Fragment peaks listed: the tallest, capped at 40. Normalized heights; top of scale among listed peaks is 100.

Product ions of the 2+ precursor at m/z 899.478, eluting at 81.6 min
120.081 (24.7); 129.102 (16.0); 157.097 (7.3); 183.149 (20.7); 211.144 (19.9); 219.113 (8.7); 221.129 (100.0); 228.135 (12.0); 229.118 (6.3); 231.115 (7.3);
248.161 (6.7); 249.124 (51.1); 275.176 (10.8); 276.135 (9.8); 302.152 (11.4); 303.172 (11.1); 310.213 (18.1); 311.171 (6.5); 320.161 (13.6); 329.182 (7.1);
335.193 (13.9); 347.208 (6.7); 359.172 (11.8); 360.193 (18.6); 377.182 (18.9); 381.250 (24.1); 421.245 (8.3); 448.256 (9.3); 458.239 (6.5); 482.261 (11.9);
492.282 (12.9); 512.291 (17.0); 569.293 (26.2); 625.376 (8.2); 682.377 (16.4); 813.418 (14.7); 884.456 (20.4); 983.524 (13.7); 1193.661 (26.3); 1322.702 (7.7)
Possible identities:
1. TFAGVEPIVAMLSFSTK (confidence 0.99)
Molecular formula: C83H132N18O24S
Monoisotopic mass: 1796.9383 Da
Backbone bonds with an ion: 13 of 16
Source protein: Phosphate acetyltransferase (pta, Q73RP3)
Protein positions: 198-214
Taxon: Treponema denticola
Stretches of unproven order: T1-F2, P7-I8, T16-K17
Peaks accounted for: 248.16 y2, 335.19 y3, 482.26 y4, 569.29 y5, 682.38 y6, 813.42 y7, 884.46 y8, 983.52 y9, 1193.66 y11, 1322.70 y12, 249.12 b2, 320.16 b3, 377.18 b4, 129.10 y1-H2O, 231.12 b2-H2O, 302.15 b3-H2O, 359.17 b4-H2O, 458.24 b5-H2O, 221.13 a2, 157.10 int(GV), 183.15 int(PI-CO), 211.14 int(PI), 219.11 int(FA), 228.14 int(AGV), 229.12 int(VE), 276.14 int(FAG), 310.21 int(PIV), 381.25 int(PIVA), 512.29 int(PIVAM), 625.38 int(PIVAML), 120.08 F immonium

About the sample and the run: Origin (species): Treponema denticola ATCC 35405. Sample conditions: strain: ATCC 35405. Proteins were cut into peptides with trypsin. How were the spectra acquired? On Q Exactive, using HCD.